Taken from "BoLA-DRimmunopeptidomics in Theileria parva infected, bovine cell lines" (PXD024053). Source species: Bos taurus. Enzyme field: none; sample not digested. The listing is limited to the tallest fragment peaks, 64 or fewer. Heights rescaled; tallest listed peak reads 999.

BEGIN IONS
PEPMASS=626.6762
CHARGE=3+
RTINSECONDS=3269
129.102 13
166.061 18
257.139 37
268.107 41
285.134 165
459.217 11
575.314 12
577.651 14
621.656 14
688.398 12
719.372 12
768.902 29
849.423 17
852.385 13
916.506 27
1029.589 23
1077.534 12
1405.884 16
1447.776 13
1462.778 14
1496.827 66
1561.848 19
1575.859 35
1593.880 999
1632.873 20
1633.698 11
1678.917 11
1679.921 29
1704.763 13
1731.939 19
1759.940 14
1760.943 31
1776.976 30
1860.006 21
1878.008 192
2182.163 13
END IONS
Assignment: FHPPQIEIDLLKNGEK, firm, 99%
Modifications: none
Explained intensity: 80%
Residues whose order the peaks leave open: P4-E7, K12-K16
Interpreted peaks: 1593.880 (y14), 1878.008 (parent), 285.134 (b2), 1496.827 (y13), 257.139 (a2), 1575.859 (y14-H2O), 916.506 (y8), 1029.589 (y9), 849.423 (b7), 577.651 (y15^3+), 129.102 (y1-H2O), 1077.534 (b9), 688.398 (y6), 575.314 (y5)